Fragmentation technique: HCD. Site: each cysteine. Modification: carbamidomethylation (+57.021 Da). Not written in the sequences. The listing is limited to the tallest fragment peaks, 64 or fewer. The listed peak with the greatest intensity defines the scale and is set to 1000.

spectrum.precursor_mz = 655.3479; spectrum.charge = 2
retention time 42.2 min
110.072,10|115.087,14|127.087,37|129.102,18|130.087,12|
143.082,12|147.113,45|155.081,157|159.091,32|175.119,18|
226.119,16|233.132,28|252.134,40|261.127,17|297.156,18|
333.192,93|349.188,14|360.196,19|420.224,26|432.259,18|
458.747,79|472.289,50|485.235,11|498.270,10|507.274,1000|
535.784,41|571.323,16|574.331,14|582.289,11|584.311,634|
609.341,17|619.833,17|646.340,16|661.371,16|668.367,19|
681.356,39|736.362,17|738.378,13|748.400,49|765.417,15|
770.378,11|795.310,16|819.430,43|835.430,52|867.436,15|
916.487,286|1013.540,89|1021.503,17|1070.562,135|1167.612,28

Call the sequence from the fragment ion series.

Precursor neutral mass is 1308.681 Da (m/z 655.3479, charge state 2+).

y series | from C-terminus | start H2O + H+ (19.018):
y1 147.113: +128.095 = K
y2 333.192: +186.079 = W
y3 432.259: +99.067 = V
y5 574.331: +142.072 = maybe A + A
y6 661.371: +87.040 = S
y7 748.400: +87.029 = S
y8 819.430: +71.030 = A
y9 916.487: +97.057 = P
y10 1013.540: +97.053 = P
y11 1070.562: +57.022 = G
y12 1167.612: +97.050 = P
The whole peptide (MH+) lies 142.08 above the last y ion, matching maybe A + A

Start at 1.007 (a proton) and follow the b series from the N-terminus:
b2 143.082: +142.075 = maybe A + A
b4 297.156: +154.074 = maybe G + P; order not shown
b? 736.362: +439.206 = an unassigned stretch

From these steps alone: <gap 142.075>PGPPASS<gap 142.072>VWK.

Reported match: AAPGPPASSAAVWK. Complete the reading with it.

Gap 142.075 -> AA (142.074)
Gap 142.072 -> AA (142.074)
Total: 1308.683 Da calculated, 1308.681 Da from the precursor.

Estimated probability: 0.99
Assigned peaks: 115.087 = a2+, 127.087 = int PG-CO, 129.102 = y1-H2O+, 130.087 = y1-NH3+, 143.082 = b2+, 147.113 = y1+, 155.081 = int PG, 159.091 = immonium W, 226.119 = int APG, 252.134 = int PGP, 297.156 = b4+, 333.192 = y2+, 349.188 = int PGPP, 420.224 = int PGPPA, 432.259 = y3+, 458.747 = y9++, 485.235 = int PASSAA, 498.270 = y10-H2O++, 507.274 = y10++, 535.784 = y11++, 574.331 = y5+, 584.311 = y12++, 619.833 = y13++, 646.340 = prec-H2O++, 661.371 = y6+, 736.362 = b9+, 748.400 = y7+, 819.430 = y8+, 916.487 = y9+, 1013.540 = y10+, 1070.562 = y11+, 1167.612 = y12+